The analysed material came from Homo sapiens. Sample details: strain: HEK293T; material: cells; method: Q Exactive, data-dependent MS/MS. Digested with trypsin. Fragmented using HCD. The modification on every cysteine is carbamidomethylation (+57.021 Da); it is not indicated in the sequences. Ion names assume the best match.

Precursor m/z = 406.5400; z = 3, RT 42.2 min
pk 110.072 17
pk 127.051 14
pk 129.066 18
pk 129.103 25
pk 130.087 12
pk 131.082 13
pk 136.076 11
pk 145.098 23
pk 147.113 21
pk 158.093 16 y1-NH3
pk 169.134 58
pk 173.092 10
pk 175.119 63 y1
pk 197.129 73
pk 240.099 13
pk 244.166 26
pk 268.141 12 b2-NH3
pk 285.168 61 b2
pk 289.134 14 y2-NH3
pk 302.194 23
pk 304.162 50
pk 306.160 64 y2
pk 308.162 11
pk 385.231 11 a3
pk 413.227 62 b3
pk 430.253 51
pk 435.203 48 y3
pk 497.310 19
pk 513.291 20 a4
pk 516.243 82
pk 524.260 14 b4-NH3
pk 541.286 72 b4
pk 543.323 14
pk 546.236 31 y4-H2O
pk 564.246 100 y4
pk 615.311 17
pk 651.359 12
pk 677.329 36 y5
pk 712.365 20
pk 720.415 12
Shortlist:
#1 RQQQLEEMR (confidence 99%)
PTMs: none | Elemental formula: C48H84N18O17S | Calculated mass: 1216.5983 Da | Cleavages seen: 7 of 8 | Protein: Afadin (AFDN, P55196) | Neutral mass: 1216.598 Da | Residues the ladder does not order: R1-Q2